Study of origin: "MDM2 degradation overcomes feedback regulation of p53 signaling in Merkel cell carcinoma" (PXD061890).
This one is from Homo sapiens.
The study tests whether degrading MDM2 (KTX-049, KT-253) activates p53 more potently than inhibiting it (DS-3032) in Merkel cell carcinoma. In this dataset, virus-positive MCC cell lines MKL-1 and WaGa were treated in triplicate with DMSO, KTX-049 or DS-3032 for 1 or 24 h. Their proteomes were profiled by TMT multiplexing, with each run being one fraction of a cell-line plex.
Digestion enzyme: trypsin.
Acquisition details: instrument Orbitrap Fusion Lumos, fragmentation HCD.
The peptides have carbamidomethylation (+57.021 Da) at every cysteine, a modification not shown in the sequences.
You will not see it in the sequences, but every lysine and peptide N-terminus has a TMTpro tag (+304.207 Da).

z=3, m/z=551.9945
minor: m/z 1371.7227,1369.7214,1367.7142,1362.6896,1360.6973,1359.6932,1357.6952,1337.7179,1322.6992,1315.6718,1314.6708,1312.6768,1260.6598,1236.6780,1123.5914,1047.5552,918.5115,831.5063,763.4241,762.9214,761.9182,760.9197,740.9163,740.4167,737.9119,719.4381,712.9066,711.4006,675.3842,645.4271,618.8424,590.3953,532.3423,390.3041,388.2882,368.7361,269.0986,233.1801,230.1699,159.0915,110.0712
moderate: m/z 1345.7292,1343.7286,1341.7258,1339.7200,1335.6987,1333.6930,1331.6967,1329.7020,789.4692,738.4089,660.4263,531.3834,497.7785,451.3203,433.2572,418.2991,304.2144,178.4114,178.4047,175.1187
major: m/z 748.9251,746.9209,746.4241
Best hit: LLEEEEKR
Probability: 99%
Not ruled out: none
Theoretical neutral mass: 1652.9594 Da
Precursor mass error: +1.4 ppm
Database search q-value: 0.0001
Species: Homo sapiens
Order not fixed by the main ion series: none
Annotation: y1 at 175.12; y2^2+ at 304.21; y3^2+ at 368.74; y4^2+ at 433.26; y5^2+ at 497.78; y6 at 1123.59; y7 at 1236.68; y7^2+ at 618.84; b1 at 418.30; b2 at 531.38; b3 at 660.43; b4 at 789.47; b5 at 918.51; b6 at 1047.56; y2-NH3 at 590.40; y3-NH3 at 719.44; a1 at 390.30